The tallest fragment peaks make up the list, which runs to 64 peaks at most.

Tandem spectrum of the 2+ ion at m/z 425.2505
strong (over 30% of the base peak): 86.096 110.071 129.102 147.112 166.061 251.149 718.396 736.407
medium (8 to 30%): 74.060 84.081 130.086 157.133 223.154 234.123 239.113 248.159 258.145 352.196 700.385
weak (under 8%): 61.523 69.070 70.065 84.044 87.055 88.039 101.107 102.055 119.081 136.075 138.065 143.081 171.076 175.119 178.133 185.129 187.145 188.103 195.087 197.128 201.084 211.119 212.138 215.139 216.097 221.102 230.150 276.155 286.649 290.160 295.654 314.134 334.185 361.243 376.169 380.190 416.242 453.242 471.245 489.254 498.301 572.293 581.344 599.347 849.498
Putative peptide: IHTHLTK, 98%
Taxon: Mus musculus
Observed mass: 848.486 Da
Order taken from the database: none
Explained peaks: {"Imm-T": 74.06, "Imm-K-NH3": 84.08, "Imm-L/I": 86.10, "Imm-K": 101.11, "Imm-H": 110.07, "y1-H2O": 129.10, "y1-NH3": 130.09, "y1": 147.11, "internal LT-CO": 187.15, "internal LT-H2O": 197.13, "internal HT-CO": 211.12, "internal LT": 215.14, "internal HT-H2O": 221.10, "a2": 223.15, "y2-H2O": 230.15, "internal HT": 239.11, "y2": 248.16, "b2": 251.15, "b3-H2O": 334.19, "b3": 352.20, "y3": 361.24, "internal HTH": 376.17, "precursor-H2O^2+": 416.24, "internal THLT": 453.24, "b4-H2O": 471.25, "b4": 489.25, "y4": 498.30, "y5-H2O": 581.34, "y5": 599.35, "y6-H2O": 718.40, "y6": 736.41}

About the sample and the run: Sample origin: Mus musculus. Recorded for this sample: strain: C57BL/6J; material: testis; time: 8 weeks of age; extract: calmodulin immunoprecipitation eluate. The proteins were cleaved with trypsin. Spectra were acquired on Q Exactive HF. The software merged each recognised isotope cluster into one peak at charge 1.